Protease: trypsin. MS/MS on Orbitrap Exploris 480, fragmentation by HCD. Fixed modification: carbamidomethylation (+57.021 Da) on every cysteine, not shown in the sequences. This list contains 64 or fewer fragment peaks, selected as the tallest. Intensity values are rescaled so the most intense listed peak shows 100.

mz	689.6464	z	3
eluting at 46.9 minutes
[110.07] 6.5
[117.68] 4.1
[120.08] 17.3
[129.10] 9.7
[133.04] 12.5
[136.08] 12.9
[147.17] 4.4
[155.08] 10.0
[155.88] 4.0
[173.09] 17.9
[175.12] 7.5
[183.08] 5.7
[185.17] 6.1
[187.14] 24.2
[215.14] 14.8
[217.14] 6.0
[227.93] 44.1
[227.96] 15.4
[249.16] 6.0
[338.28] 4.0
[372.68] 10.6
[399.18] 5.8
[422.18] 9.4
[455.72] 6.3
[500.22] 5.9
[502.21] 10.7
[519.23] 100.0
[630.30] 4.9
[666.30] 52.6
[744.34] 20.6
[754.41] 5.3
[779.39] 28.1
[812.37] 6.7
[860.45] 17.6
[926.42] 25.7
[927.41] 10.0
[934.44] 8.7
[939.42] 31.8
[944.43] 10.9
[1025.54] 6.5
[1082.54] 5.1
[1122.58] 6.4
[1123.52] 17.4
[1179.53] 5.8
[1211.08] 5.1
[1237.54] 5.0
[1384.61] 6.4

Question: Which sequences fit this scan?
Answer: EAPFTHFNPSCLFPSCR, probability 0.99

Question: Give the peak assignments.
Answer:
110.07: imm H
120.08: imm F
133.04: imm C(cam)
173.09: a2
175.12: y1
183.08: b2-H2O
422.18: y3
500.22: int THFN
502.21: y4-NH3
519.23: y4
630.30: int PFTHF
666.30: y5
779.39: y6
812.37: b7-H2O
926.42: b8-H2O
939.42: y7
944.43: b8
1237.54: y10
1384.61: y11

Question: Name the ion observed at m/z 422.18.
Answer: m/z 422.18, ion y3, the last 3 residues (SCR), charge 1+.

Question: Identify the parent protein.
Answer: Carbonic anhydrase (CA3, A0A0P6IYI5, Heterocephalus glaber), residues 207 to 223; the same sequence is also encoded elsewhere (other genes: 1).

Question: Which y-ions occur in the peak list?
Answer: y1, y3, y4, y5, y6, y7, y10 and y11.

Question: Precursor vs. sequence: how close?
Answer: Theoretical m/z = 689.6452, thus error = +1.7 ppm.